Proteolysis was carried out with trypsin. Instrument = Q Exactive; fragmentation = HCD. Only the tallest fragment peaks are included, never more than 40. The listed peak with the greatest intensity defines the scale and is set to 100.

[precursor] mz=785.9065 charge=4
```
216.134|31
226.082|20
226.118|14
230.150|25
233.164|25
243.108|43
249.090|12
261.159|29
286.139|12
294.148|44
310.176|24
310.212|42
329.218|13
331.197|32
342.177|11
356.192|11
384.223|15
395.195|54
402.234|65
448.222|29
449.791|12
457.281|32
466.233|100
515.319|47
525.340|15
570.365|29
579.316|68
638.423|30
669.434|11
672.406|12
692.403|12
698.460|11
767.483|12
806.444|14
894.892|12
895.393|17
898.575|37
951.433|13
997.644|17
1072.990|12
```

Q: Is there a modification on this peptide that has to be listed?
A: Yes, it has carbamidomethylation on C17 and oxidation on M26.

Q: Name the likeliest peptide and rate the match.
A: LSKPVIFLVNQLDSDKC(cam)DFDNLIATM(ox)K, 99%

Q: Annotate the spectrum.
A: 216.13 -> int SK | 230.15 -> y2-CH4SO | 233.16 -> int IF-CO | 243.11 -> int NQ | 249.09 -> int TM(ox) | 261.16 -> int IF | 294.15 -> y2 | 310.21 -> int PVI | 329.22 -> b3 | 331.20 -> y3-CH4SO | 342.18 -> int VNQ | 356.19 -> int NQL | 395.20 -> y3 | 402.23 -> y4-CH4SO | 448.22 -> y4-H2O | 449.79 -> b8++ | 457.28 -> int PVIF | 466.23 -> y4 | 515.32 -> y5-CH4SO | 525.34 -> b5 | 570.37 -> int PVIFL | 579.32 -> y5 | 638.42 -> b6 | 669.43 -> int PVIFLV | 692.40 -> y6 | 767.48 -> b7-H2O | 806.44 -> y7 | 894.89 -> y15++ | 895.39 -> y15++ 13C | 898.58 -> b8 | 951.43 -> y16++ | 997.64 -> b9